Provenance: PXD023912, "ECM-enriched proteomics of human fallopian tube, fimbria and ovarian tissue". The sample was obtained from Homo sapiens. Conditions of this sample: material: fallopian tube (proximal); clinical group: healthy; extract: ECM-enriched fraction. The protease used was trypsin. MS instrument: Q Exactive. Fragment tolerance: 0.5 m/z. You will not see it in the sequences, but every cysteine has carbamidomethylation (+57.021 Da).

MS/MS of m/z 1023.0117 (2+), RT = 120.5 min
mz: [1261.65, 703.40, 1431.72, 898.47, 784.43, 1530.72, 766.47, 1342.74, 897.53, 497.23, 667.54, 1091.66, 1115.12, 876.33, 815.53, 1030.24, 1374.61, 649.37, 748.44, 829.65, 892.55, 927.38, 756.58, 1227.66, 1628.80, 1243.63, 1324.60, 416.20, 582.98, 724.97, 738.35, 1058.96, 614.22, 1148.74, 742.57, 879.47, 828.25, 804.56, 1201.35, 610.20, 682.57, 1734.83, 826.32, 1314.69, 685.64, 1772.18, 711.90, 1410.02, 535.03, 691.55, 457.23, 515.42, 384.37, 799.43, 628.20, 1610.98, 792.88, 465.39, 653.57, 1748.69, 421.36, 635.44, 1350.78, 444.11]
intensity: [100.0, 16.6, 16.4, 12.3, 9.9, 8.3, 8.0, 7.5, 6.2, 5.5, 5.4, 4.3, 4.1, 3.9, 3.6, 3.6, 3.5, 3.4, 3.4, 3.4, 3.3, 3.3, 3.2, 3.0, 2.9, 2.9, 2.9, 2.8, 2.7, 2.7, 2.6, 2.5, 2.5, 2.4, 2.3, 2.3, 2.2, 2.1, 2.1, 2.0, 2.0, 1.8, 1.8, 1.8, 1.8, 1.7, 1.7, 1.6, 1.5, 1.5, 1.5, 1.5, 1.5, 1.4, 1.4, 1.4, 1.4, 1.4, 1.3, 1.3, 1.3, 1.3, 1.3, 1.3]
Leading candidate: VGVSGDVGLP[Oxidation]GAP[Oxidation]GFP[Oxidation]GVAGMR - 0.40
Precursor neutral mass: 2044.009 Da
Peak labels:
* 416.20 = y4-H2O+
* 497.23 = b6-H2O+
* 614.22 = b7+
* 703.40 = y7+
* 756.58 = a9+
* 766.47 = b9-H2O+
* 784.43 = b9+
* 879.47 = b10-H2O+
* 897.53 = b10+
* 1091.66 = y11+
* 1243.63 = y13-H2O+
* 1261.65 = y13+
* 1324.60 = b15-H2O+
* 1342.74 = b15+
* 1374.61 = y14+
* 1431.72 = y15+
* 1530.72 = y16+
* 1628.80 = y17-NH3+